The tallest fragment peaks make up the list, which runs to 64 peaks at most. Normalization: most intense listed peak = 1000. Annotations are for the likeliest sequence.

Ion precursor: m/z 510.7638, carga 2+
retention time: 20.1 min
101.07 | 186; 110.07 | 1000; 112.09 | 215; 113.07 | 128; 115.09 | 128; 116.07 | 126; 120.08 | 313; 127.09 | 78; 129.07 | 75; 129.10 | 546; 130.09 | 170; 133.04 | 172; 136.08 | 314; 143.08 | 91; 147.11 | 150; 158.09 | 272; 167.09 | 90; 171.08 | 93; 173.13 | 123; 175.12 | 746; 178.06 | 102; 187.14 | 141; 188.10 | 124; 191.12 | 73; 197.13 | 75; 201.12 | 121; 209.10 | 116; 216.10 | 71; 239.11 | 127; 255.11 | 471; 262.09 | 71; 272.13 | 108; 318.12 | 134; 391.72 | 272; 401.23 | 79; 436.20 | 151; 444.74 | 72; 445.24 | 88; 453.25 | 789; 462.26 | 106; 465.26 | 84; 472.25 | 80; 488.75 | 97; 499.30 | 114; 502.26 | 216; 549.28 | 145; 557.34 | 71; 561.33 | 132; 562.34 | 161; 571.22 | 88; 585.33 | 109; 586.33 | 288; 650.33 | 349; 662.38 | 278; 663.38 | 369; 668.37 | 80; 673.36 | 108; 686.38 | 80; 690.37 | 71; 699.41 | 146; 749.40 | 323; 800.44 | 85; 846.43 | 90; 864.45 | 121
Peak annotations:
R-NH3 immonium 112.09
C(cam) immonium 133.04
y1-NH3 158.09
y1 175.12
b2-NH3 255.11
b2 272.13
y2-NH3 318.12
y3 436.20
y7-NH3 2+ 444.74
y7 2+ 453.25
b4 472.25
y4 549.28
a5 557.34
b5 585.33
y5 650.33
b6-H2O 668.37
b6 686.38
y6 749.40
Possible peptides:
1) DRVTITC[+57.0215]R (confident, 99%)
PTMs: carbamidomethylation on C7
Elemental formula: C40H73N15O14S
Calculated monoisotopic mass: 1019.5182 Da
Precursor error: -5.1 ppm
Backbone bonds with an ion: 7 of 7
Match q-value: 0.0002
Specificity: one end was not made by the enzyme
Order not fixed by the main ion series: none

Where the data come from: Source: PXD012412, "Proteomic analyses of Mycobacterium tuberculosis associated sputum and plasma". Species listed for the study: Mycobacterium tuberculosis and Homo sapiens. Recorded for this sample: extract: FASP tryptic digest. Proteolytic enzyme: trypsin. Mass spectrometer Q Exactive, fragmentation HCD.